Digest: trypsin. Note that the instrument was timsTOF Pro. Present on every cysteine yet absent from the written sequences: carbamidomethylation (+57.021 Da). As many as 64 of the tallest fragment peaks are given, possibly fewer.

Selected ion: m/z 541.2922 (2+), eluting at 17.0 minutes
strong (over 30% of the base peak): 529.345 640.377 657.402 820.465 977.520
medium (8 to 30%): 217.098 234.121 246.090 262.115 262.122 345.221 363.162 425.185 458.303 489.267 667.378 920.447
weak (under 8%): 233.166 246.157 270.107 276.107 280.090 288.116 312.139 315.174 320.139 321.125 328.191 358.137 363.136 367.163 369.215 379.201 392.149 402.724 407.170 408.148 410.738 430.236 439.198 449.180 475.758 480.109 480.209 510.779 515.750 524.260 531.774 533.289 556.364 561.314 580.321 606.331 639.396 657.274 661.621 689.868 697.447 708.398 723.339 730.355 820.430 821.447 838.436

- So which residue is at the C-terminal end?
  R, that is, arginine.

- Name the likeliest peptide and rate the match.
  NFYQALVAR
Match confidence: firm, 99%

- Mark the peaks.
  246.157 y2 +AR, 345.221 y3 +V, 458.303 y4 +L, 529.345 y5 +A, 657.402 y6 +Q, 820.465 y7 +Y, 410.738 y7²⁺, 262.122 b2 +NF, 425.185 b3 +Y, 640.377 y6-NH3, 475.758 y8-NH3²⁺, 407.170 b3-H2O, 408.148 b3-NH3, 234.121 a2, 439.198 int FYQ

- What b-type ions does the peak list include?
  b2 and b3.

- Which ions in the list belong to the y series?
  y2, y3, y4, y5, y6 and y7.

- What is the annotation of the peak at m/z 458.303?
  It is y4 at m/z 458.303: the last 4 residues (LVAR), charge 1+.